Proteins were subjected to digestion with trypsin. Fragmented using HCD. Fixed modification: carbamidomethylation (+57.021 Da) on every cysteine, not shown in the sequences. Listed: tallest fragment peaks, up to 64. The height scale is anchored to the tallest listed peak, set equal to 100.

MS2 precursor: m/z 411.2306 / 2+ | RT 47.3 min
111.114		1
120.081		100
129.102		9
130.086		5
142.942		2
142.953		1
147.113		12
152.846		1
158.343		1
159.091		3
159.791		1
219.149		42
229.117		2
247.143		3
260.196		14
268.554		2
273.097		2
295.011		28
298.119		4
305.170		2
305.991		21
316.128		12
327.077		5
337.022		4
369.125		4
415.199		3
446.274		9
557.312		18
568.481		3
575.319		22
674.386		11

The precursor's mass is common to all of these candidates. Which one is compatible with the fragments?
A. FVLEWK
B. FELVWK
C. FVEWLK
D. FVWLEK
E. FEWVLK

FVEWLK (C). b and y ions matched in the spectrum: 4 for A, 2 for B, 6 for C, 4 for D and 3 for E.

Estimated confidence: 95%
Labelled peaks: F immonium = 120.081, y1-H2O = 129.102, y1-NH3 = 130.086, y1 = 147.113, W immonium = 159.091, a2 = 219.149, int(VE) = 229.117, b2 = 247.143, y2 = 260.196, int(EW-H2O) = 298.119, int(EW) = 316.128, int(VEW) = 415.199, y3 = 446.274, y4-H2O = 557.312, y4 = 575.319, y5 = 674.386